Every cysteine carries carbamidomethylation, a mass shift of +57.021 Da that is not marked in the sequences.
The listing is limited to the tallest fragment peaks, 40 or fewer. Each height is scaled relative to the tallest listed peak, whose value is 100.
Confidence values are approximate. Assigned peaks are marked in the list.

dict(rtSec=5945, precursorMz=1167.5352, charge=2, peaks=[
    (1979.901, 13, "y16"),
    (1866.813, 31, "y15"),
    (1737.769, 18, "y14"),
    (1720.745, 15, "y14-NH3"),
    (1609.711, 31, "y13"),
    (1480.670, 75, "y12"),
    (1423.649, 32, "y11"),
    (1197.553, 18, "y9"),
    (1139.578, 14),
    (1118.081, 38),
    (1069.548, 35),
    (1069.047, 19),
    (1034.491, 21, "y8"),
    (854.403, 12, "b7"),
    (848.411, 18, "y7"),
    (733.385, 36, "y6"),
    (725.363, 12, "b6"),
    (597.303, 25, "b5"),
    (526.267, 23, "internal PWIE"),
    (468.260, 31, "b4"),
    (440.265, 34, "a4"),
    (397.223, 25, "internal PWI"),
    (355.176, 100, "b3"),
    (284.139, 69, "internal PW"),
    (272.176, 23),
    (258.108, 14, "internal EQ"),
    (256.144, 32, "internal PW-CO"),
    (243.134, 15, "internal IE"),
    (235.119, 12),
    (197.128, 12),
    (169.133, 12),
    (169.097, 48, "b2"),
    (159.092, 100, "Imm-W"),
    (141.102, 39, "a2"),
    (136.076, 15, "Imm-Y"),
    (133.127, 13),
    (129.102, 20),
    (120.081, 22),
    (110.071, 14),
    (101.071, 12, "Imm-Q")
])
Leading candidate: APWIEQEGPEYWDRETQIS
Estimated probability: 99%
Modifications: none
Theoretical neutral mass: 2333.0600 Da
Intensity explained: 80%
Cleavages seen: 11 of 18
Precursor neutral mass: 2333.056 Da

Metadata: The sample was taken from Homo sapiens. Sample details: material: T lymphocyte nuclei; extract: TiO2 phosphopeptide enrichment; silac mix: resting vs IL-2 stimulated 5 min. Peptide fragmentation: HCD.